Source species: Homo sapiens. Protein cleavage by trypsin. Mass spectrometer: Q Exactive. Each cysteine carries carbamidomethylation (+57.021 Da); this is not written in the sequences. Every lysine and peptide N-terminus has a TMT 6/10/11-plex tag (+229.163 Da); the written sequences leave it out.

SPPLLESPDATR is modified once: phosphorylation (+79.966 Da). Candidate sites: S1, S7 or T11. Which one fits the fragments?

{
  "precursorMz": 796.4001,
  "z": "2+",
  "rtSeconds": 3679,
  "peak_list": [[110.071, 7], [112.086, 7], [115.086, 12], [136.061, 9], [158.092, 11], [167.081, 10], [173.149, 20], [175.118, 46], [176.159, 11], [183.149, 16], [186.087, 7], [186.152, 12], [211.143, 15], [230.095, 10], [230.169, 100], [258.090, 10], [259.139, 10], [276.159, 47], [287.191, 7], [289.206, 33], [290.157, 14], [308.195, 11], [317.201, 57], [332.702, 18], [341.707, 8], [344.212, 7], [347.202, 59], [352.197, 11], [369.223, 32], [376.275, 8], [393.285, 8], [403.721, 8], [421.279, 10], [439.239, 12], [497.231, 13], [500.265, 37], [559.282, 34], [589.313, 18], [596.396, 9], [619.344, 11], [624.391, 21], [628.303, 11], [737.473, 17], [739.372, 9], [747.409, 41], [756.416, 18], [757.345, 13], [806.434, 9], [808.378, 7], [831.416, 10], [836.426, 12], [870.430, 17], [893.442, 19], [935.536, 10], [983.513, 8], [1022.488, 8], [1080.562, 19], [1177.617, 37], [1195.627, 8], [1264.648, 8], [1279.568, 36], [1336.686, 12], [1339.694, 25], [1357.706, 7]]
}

y(3) at 347.202 and y(5) at 559.282 can be explained by S7 but not by T11. With the modification on S7 there is a fit to b(1) at 317.201, b(4) at 624.391 and b(5) at 737.473; with it on S1 there is not. The site is S7: SPPLLES[Phospho]PDATR.

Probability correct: 0.99
Fragment annotation:
mz,ion
175.118,y(1)
347.202,y(3)
559.282,y(5)
317.201,b(1)
624.391,b(4)
737.473,b(5)
158.092,y(1)-NH3
259.139,y(2)-NH3
628.303,y(6)-H3PO4
757.345,y(7)-H3PO4
870.430,y(8)-H3PO4
983.513,y(9)-H3PO4
1080.562,y(10)-H3PO4
1177.617,y(11)-H3PO4
589.313,y(11)-H3PO4++
935.536,b(7)-H3PO4
289.206,a(1)
596.396,a(4)
747.409,parent-H3PO4++
308.195,int. PPL
421.279,int. PPLL
112.086,imm(R-NH3)
230.169,intact tag